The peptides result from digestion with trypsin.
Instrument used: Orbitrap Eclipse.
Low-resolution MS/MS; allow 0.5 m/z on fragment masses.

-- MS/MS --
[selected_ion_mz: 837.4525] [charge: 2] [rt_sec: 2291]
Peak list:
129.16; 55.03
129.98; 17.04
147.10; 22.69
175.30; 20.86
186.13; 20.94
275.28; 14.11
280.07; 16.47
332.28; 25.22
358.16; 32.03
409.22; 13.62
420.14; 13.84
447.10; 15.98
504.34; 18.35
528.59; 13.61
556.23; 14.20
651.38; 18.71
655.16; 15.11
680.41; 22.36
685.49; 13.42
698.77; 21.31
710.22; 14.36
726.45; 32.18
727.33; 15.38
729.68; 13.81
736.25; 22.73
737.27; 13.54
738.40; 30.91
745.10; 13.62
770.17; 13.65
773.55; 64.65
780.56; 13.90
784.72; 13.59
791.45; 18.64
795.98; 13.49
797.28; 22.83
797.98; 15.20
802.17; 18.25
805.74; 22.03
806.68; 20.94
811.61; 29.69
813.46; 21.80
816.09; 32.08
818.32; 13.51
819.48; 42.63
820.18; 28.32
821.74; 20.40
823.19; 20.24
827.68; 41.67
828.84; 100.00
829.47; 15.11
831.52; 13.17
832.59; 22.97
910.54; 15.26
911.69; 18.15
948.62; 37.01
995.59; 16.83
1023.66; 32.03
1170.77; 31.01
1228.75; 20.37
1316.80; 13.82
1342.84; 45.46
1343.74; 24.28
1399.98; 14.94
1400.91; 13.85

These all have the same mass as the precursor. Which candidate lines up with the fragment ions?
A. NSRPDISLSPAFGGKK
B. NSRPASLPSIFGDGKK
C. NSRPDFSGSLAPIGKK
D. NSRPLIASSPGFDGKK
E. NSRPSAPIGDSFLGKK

Select B (NSRPASLPSIFGDGKK). Totals of matched b and y ions: 11 for A, 18 for B, 12 for C, 13 for D and 12 for E.

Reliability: 99%
Identified fragments: {"129.16": "y1-H2O", "147.10": "y1", "275.28": "y2", "332.28": "y3", "358.16": "b3", "447.10": "y4 or b9-H2O++", "504.34": "y5", "651.38": "y6", "726.45": "b7", "727.33": "b7 isotope", "780.56": "y15++", "828.84": "prec-H2O++", "910.54": "b9", "948.62": "y9", "1023.66": "b10", "1170.77": "b11", "1316.80": "y13", "1342.84": "b13", "1343.74": "b13 isotope"}